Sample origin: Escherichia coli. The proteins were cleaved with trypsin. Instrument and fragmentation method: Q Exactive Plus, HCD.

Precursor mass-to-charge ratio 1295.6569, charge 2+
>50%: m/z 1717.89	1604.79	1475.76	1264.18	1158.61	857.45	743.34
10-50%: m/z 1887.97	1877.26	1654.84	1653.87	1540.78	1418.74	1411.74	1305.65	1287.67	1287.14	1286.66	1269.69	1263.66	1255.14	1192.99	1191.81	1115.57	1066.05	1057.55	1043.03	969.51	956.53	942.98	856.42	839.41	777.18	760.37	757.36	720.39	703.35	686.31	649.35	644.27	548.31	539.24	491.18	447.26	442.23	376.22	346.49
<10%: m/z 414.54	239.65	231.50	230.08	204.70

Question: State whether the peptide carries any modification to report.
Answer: Yes, report oxidation on M13.

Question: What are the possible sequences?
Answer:
- VINDNFGIIEGLM(ox)TTVHATTATQK 99%

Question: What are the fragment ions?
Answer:
int ND: 230.08
y3: 376.22
b4: 442.23
y4: 447.26
b5-NH3: 539.24
y5: 548.31
y6: 649.35
b6-NH3: 686.31
b6: 703.35
y7: 720.39
b7-NH3: 743.34
b7: 760.37
b8-NH3: 856.42
y8: 857.45
y9: 956.53
b9-NH3: 969.51
y10: 1057.55
y20-H2O²⁺: 1066.05
b10: 1115.57
y11: 1158.61
precursor-CH4SO²⁺: 1263.66
precursor-H2O²⁺: 1286.66
precursor-NH3²⁺: 1287.14
y12: 1305.65
y13: 1418.74
y14: 1475.76
y15: 1604.79
y16: 1717.89
y18: 1887.97